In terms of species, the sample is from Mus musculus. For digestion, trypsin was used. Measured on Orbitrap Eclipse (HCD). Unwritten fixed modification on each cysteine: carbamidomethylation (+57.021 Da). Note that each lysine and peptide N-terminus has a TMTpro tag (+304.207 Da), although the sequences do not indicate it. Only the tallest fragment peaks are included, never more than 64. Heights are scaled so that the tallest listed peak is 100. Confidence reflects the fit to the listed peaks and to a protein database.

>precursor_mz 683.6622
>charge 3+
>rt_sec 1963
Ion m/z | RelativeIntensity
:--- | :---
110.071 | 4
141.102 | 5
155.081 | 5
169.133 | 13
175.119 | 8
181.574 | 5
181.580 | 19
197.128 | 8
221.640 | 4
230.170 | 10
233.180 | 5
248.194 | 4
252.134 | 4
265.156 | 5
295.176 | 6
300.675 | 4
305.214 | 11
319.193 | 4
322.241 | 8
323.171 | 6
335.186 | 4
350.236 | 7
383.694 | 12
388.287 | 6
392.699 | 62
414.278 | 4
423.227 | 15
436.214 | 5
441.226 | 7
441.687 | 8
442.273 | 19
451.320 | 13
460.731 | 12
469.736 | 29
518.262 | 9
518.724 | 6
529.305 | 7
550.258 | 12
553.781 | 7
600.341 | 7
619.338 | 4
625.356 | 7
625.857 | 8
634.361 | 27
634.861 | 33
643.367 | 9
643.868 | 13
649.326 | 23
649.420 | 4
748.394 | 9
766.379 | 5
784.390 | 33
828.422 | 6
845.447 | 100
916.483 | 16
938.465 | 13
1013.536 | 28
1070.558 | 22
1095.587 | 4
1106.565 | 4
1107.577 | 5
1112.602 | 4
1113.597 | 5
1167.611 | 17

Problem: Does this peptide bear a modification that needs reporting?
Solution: Yes. The peptide carries the following: phosphorylation on S4.

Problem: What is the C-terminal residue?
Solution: Arginine, written R.

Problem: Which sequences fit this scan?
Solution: HSAS(+79.97)DPGPAPVVNSSSR 0.99

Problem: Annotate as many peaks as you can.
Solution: y(1) at 175.119 | y(4) at 436.214 | y(5) at 550.258 | y(6) at 649.326 | y(7) at 748.394 | y(8) at 845.447 | y(8) 2+ at 423.227 | y(9) at 916.483 | y(10) at 1013.536 | y(11) at 1070.558 | y(12) at 1167.611 | b(1) at 442.273 | b(1) 2+ at 221.640 | b(2) at 529.305 | b(2) 2+ at 265.156 | b(3) at 600.341 | b(3) 2+ at 300.675 | b(5) 2+ at 441.687 | b(7) 2+ at 518.724 | y(8)-NH3 at 828.422 | b(4)-H3PO4 2+ at 335.186 | b(5)-H3PO4 at 784.390 | b(5)-H3PO4 2+ at 392.699 | b(6)-H3PO4 2+ at 441.226 | b(7)-H3PO4 at 938.465 | b(7)-H3PO4 2+ at 469.736 | b(8)-H3PO4 2+ at 518.262 | b(9)-H3PO4 2+ at 553.781 | a(1) at 414.278 | internal PG at 155.081 | internal PV-CO at 169.133 | internal PV at 197.128 | internal PGP at 252.134 | internal PGPA at 323.171 | Imm-H at 110.071 | tag ion at 305.214

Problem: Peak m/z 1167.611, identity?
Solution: That's y(12) at m/z 1167.611, in other words the last 12 residues (PGPAPVVNSSSR), charge 1+.

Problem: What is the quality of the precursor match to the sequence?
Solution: We calculate m/z 683.6622, so the error is -0.1 ppm.

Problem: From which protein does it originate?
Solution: Transport and Golgi organization protein 1 homolog (Mia3, Q8BI84), residues 1751 to 1767.